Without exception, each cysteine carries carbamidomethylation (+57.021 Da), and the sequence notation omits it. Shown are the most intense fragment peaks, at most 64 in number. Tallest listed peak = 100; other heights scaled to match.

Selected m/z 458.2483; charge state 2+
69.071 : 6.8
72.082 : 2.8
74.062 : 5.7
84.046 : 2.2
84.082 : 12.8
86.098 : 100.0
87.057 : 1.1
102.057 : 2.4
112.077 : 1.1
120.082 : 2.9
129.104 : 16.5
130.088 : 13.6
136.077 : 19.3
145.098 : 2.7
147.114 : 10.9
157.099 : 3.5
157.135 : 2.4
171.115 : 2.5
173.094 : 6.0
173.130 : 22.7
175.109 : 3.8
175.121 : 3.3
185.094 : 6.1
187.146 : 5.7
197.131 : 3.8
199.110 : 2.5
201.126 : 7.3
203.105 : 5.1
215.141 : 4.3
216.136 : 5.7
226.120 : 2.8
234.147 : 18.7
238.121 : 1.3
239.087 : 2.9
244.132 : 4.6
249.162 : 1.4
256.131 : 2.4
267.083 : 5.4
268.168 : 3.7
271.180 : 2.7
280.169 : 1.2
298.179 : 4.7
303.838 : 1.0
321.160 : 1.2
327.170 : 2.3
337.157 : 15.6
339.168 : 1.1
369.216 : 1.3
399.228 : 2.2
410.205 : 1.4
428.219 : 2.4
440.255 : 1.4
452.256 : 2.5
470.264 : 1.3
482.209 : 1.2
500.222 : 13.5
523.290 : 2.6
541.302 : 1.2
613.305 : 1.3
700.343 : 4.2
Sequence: unassigned

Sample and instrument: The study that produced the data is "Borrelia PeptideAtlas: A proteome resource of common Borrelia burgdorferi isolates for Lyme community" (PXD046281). Organism(s): Borreliella burgdorferi. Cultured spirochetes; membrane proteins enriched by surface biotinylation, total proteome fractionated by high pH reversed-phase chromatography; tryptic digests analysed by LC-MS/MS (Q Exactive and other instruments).